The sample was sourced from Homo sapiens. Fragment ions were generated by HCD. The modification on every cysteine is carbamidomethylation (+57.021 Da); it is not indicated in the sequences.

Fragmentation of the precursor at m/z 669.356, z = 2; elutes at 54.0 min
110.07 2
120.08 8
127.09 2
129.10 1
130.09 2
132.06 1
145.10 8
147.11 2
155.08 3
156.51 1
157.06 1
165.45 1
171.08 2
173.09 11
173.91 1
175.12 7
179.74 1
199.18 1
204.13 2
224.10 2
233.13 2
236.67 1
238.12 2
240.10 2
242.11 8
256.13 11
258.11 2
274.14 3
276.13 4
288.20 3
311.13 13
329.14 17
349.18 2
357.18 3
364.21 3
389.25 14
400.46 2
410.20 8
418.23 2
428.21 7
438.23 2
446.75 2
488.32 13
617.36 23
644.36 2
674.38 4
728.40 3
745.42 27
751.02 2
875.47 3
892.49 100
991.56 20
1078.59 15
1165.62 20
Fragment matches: 120.08 (imm. F) | 145.10 (a2) | 155.08 (b2-H2O) | 173.09 (b2) | 175.12 (y1) | 240.10 (internal QE-H2O) | 242.11 (b3-H2O) | 256.13 (internal SSV-H2O) | 258.11 (internal QE) | 274.14 (internal SSV) | 276.13 (internal FQ) | 288.20 (y2) | 329.14 (b4-H2O) | 357.18 (internal QEV) | 364.21 (y6-H2O 2+) | 389.25 (y3) | 428.21 (b5-H2O) | 438.23 (y7-NH3 2+) | 446.75 (y7 2+) | 488.32 (y4) | 617.36 (y5) | 728.40 (y6-NH3) | 745.42 (y6) | 875.47 (y7-NH3) | 892.49 (y7) | 991.56 (y8) | 1078.59 (y9) | 1165.62 (y10)
Sequence: ATSSVFQEVTLR, confident
Modified residues: none
Chemical formula: C58H96N16O20
Calculated mass: 1336.6987 Da
Matched intensity: 85%
Cleavages seen: 10 of 11
Protein: Alpha/beta-tubulin-N-acetyltransferase 9 (NAT9, Q9BTE0)
Position in protein: 165-176
Precursor neutral mass: 1336.697 Da
Residues the ladder does not order: A1-T2